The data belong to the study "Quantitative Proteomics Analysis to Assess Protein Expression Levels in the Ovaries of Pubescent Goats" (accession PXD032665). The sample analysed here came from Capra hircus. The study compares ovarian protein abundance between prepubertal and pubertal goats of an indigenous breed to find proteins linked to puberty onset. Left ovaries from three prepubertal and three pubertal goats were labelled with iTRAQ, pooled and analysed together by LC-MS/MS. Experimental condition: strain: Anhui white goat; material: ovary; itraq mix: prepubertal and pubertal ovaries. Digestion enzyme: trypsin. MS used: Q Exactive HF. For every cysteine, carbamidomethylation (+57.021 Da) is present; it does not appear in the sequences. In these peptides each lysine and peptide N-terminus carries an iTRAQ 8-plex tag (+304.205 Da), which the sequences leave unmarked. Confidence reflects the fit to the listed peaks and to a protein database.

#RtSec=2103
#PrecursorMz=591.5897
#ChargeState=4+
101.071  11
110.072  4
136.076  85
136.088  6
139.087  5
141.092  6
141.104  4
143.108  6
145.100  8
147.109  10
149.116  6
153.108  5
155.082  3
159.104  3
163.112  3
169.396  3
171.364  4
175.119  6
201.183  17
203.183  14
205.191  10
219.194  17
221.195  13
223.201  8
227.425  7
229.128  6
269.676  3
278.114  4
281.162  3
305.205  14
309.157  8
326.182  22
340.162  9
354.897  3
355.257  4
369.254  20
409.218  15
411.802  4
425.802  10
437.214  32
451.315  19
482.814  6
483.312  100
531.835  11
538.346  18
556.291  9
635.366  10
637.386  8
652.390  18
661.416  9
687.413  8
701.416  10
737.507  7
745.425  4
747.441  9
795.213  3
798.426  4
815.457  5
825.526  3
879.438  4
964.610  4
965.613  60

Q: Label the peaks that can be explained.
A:
* 451.315 = y1
* 538.346 = y2
* 269.676 = y2++
* 652.390 = y3
* 815.457 = y4
* 737.507 = b1
* 369.254 = b1++
* 425.802 = b2++
* 965.613 = b3
* 483.312 = b3++
* 531.835 = b4++
* 637.386 = b7++
* 701.416 = b8++
* 635.366 = y3-NH3
* 798.426 = y4-NH3
* 155.082 = internal PG
* 340.162 = internal PGGQ
* 437.214 = internal PPGGQ
* 101.071 = Q immonium
* 136.076 = Y immonium

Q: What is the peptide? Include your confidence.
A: {"KLDPPGGQFYNSK": "99%"}

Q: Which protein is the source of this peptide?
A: CD2 antigen cytoplasmic tail-binding protein 2 (CD2BP2, A0A8C2SAP3), residues 341 to 353.

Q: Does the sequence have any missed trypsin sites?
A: The missed-cleavage count is 1, with no cut after K1.